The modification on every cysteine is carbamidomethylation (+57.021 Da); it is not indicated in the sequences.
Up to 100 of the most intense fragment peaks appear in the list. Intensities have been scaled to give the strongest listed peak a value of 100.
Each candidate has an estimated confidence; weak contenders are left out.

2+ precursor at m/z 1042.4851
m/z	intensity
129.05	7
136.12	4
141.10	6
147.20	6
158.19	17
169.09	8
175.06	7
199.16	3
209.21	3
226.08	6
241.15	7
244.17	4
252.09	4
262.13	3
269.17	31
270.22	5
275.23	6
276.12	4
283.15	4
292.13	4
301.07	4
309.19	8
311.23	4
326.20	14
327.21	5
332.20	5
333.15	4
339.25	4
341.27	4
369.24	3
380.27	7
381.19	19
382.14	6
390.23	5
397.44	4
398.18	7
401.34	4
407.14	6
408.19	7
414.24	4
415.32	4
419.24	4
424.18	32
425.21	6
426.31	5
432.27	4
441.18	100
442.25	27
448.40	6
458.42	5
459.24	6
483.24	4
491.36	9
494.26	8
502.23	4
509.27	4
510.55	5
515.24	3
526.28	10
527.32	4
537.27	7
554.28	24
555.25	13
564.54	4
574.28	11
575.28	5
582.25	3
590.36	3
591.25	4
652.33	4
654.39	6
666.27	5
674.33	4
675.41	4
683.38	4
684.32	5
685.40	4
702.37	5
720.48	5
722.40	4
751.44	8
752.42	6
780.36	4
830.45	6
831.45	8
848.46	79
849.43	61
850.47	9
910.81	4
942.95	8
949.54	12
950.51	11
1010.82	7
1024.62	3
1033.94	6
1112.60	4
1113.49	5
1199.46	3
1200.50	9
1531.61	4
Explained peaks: imm(Y) at 136.12, b1 at 141.10, y1 at 147.20, a2 at 241.15, b2-NH3 at 252.09, b2 at 269.17, y3 at 275.23, b3-NH3 at 309.19, b3 at 326.20, y4 at 390.23, b4-NH3 at 424.18, b4-NH3+i at 425.21, b4 at 441.18, b4+i at 442.25, y5 at 491.36, a5 at 526.28, b5-NH3 at 537.27, b5 at 554.28, y6 at 654.39, b7 at 722.40, y7 at 751.44, y8-H2O at 830.45, y8-NH3 at 831.45, y8 at 848.46, y9 at 949.54, y10 at 1112.60
Matches: {"[+26.0157]-NQGDLPAYSYTPPYTDGAK": "strong"}
Mods: an acetaldehyde adduct on the N-terminus
Matched intensity: 48%
Bond coverage: 15 of 18
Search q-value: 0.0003

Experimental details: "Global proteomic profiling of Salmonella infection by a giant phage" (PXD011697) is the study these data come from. Conditions of this sample: organism: Salmonella enterica serovar Typhimurium; material: cells; medium: M9CA medium with glucose. Proteolytic enzyme: trypsin. Analysis was carried out on Orbitrap Fusion Lumos. Fragment tolerance: 0.5 m/z.